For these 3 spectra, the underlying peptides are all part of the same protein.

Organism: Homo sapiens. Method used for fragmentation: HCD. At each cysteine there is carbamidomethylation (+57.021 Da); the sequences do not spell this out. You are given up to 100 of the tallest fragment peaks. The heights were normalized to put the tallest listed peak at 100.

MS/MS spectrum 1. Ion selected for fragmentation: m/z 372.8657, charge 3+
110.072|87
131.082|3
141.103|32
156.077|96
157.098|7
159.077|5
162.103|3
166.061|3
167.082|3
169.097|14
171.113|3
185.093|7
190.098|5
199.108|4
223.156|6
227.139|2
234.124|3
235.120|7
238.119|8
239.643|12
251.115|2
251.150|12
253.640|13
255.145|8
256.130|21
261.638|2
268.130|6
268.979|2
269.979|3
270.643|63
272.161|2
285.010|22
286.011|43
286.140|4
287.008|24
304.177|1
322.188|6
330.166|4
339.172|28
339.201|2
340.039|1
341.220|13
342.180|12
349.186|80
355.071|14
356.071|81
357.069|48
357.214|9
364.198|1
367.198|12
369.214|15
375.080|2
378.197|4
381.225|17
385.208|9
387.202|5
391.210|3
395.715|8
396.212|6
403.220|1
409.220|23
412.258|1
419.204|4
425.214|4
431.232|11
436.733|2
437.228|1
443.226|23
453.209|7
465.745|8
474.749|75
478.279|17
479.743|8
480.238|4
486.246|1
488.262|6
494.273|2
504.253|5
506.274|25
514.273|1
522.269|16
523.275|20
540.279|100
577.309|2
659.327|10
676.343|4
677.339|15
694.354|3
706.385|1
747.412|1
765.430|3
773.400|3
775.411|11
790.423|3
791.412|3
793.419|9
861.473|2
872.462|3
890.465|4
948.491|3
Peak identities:
m/z 156.077: y1 +H
m/z 255.145: y2 +V
m/z 342.180: y3 +S
m/z 443.226: y4 +T
m/z 540.279: y5 +P
m/z 270.643: y5++
m/z 677.339: y6 +H
m/z 339.172: y6++
m/z 790.423: y7 +L
m/z 395.715: y7++
m/z 431.232: y8++ +A
m/z 948.491: y9 +S
m/z 474.749: y9++
m/z 523.275: y10++ +P
m/z 349.186: y10+++
m/z 169.097: b2 +AP
m/z 256.130: b3 +S
m/z 577.309: b6 +ALH
m/z 775.411: b8 +PT
m/z 425.214: y4-H2O
m/z 522.269: y5-H2O
m/z 261.638: y5-H2O++
m/z 659.327: y6-H2O
m/z 330.166: y6-H2O++
m/z 465.745: y9-H2O++
m/z 514.273: y10-H2O++
m/z 238.119: b3-H2O
m/z 141.103: a2
m/z 747.412: a8
m/z 131.082: internal SA-CO
m/z 157.098: internal PS-CO
m/z 159.077: internal SA
m/z 167.082: internal PS-H2O
m/z 171.113: internal PT-CO
m/z 185.093: internal PS
m/z 199.108: internal PT
m/z 223.156: internal LH-CO
m/z 235.120: internal HP
m/z 251.150: internal LH
m/z 268.130: internal PTS-H2O
m/z 272.161: internal SAL
m/z 286.140: internal PTS
m/z 322.188: internal ALH
m/z 369.214: internal PSAL
m/z 385.208: internal PTSV
m/z 409.220: internal SALH
m/z 506.274: internal PSALH
m/z 110.072: imm H
Ranking:
* APSALHPTSVH, 99%

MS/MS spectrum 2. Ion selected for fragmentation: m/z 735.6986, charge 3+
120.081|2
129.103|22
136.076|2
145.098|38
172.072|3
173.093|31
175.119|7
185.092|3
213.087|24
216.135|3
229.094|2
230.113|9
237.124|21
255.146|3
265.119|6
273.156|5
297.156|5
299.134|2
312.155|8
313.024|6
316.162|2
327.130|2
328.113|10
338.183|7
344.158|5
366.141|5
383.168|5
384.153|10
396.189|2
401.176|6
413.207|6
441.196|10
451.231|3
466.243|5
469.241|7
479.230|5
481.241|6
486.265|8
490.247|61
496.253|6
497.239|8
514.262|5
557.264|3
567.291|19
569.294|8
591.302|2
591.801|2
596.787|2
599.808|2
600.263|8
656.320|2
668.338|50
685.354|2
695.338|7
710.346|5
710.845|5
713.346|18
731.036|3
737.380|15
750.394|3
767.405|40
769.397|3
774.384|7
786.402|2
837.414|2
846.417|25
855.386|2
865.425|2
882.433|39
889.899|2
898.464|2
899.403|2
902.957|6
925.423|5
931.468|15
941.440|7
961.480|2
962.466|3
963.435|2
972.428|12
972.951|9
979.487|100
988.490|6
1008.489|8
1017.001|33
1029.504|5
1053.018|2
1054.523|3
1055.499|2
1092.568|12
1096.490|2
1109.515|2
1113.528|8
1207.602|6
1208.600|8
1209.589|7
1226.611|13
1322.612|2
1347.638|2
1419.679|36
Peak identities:
m/z 175.119: y1 +R
m/z 338.183: y2 +Y
m/z 466.243: y3 +Q
m/z 567.291: y4 +T
m/z 668.338: y5 +T
m/z 767.405: y6 +V
m/z 882.433: y7 +D
m/z 979.487: y8 +P
m/z 490.247: y8++
m/z 1092.568: y9 +L
m/z 1207.602: y10 +D
m/z 1322.612: y11 +D
m/z 1419.679: y12 +P
m/z 710.346: y12++
m/z 774.384: y13++ +K
m/z 846.417: y15++ +GS
m/z 902.957: y16++ +I
m/z 931.468: y17++ +G
m/z 988.490: y18++ +N
m/z 1017.001: y19++ +G
m/z 173.093: b2 +TA
m/z 230.113: b3 +G
m/z 344.158: b4 +N
m/z 401.176: b5 +G
m/z 514.262: b6 +I
m/z 786.402: b9 +GSK
m/z 1113.528: b12 +PDD
m/z 557.264: b12++
m/z 1226.611: b13 +L
m/z 961.480: y8-H2O
m/z 962.466: y8-NH3
m/z 481.241: y8-H2O++
m/z 837.414: y15-H2O++
m/z 1008.489: y19-NH3++
m/z 327.130: b4-NH3
m/z 383.168: b5-H2O
m/z 384.153: b5-NH3
m/z 496.253: b6-H2O
m/z 497.239: b6-NH3
m/z 1096.490: b12-NH3
m/z 1208.600: b13-H2O
m/z 1209.589: b13-NH3
m/z 710.845: b15-H2O++
m/z 145.098: a2
m/z 316.162: a4
m/z 486.265: a6
m/z 172.072: internal GN
m/z 185.092: internal PD-CO
m/z 213.087: internal PD
m/z 216.135: internal SK
m/z 229.094: internal GNG
m/z 255.146: internal GSK-H2O
m/z 273.156: internal GSK
m/z 312.155: internal PDV
m/z 328.113: internal PDD
m/z 413.207: internal PDVT
m/z 441.196: internal PDDL
m/z 136.076: imm Y
Ranking:
* TAGNGIGSKPDDLPDVTTQYR, 99%

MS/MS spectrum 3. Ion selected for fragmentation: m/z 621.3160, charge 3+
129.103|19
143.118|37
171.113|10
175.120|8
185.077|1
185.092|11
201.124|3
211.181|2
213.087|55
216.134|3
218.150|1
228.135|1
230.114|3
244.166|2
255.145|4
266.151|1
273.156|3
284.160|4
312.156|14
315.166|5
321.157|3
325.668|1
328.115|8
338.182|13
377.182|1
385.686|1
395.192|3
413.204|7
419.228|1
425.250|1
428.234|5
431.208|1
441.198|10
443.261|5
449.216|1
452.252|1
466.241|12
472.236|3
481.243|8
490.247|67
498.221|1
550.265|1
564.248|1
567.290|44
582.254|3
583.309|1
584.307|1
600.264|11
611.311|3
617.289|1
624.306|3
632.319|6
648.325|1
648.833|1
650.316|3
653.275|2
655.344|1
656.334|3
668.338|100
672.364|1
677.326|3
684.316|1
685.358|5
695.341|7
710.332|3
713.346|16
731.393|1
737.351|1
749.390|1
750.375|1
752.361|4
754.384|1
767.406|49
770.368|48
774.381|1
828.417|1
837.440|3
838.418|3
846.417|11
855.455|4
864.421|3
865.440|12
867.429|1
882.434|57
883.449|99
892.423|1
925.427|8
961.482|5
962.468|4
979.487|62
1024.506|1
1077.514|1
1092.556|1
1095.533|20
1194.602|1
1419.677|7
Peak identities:
m/z 175.120: y1 +R
m/z 338.182: y2 +Y
m/z 466.241: y3 +Q
m/z 567.290: y4 +T
m/z 668.338: y5 +T
m/z 767.406: y6 +V
m/z 882.434: y7 +D
m/z 979.487: y8 +P
m/z 490.247: y8++
m/z 1419.677: y12
m/z 846.417: y15++ +GSK
m/z 171.113: b2 +GI
m/z 228.135: b3 +G
m/z 315.166: b4 +S
m/z 443.261: b5 +K
m/z 655.344: b7 +PD
m/z 770.368: b8 +D
m/z 385.686: b8++
m/z 883.449: b9 +L
m/z 1095.533: b11 +PD
m/z 1194.602: b12 +V
m/z 648.325: b13++ +T
m/z 321.157: y2-NH3
m/z 449.216: y3-NH3
m/z 550.265: y4-NH3
m/z 325.668: y5-H2O++
m/z 749.390: y6-H2O
m/z 750.375: y6-NH3
m/z 864.421: y7-H2O
m/z 961.482: y8-H2O
m/z 962.468: y8-NH3
m/z 481.243: y8-H2O++
m/z 425.250: b5-H2O
m/z 752.361: b8-H2O
m/z 865.440: b9-H2O
m/z 1077.514: b11-H2O
m/z 143.118: a2
m/z 855.455: a9
m/z 185.092: internal PD-CO
m/z 201.124: internal VT
m/z 213.087: internal PD
m/z 216.134: internal SK
m/z 230.114: internal TQ
m/z 255.145: internal GSK-H2O
m/z 273.156: internal GSK
m/z 312.156: internal PDV
m/z 328.115: internal PDD
m/z 413.204: internal PDVT
m/z 441.198: internal PDDL
m/z 653.275: internal PDDLPD
Ranking:
* GIGSKPDDLPDVTTQYR, 99%

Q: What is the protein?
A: Phospholipase B1, membrane-associated (PLB1, Q6P1J6).

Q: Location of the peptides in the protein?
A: APSALHPTSVH (721-731), TAGNGIGSKPDDLPDVTTQYR (749-769), GIGSKPDDLPDVTTQYR (753-769).

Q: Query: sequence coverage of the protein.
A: The coverage comes to 32 of 1458 residues, or 2%.